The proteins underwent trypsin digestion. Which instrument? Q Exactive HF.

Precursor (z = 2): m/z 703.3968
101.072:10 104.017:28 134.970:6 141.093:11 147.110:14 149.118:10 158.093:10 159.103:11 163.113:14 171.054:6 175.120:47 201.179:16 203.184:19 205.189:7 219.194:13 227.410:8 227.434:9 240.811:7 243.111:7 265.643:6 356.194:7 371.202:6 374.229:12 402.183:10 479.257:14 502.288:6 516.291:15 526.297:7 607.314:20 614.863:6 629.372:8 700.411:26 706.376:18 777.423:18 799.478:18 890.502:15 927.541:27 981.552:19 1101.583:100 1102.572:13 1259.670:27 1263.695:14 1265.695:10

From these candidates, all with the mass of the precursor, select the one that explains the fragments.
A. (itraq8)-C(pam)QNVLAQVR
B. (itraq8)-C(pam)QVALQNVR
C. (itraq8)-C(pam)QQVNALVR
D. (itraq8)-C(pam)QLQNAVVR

Pick B, (itraq8)-C(pam)QVALQNVR. Tally of matched b and y ions: 5 for A, 11 for B, 5 for C and 5 for D.

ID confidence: 90%
Peaks accounted for:
101.072  Imm-Q
158.093  y(1)-NH3
175.120  y(1)
356.194  int. LQN
371.202  y(3)-NH3
479.257  b(1)
516.291  y(4)
607.314  b(2)
629.372  y(5)
700.411  y(6)
706.376  b(3)
777.423  b(4)
799.478  y(7)
890.502  b(5)
927.541  y(8)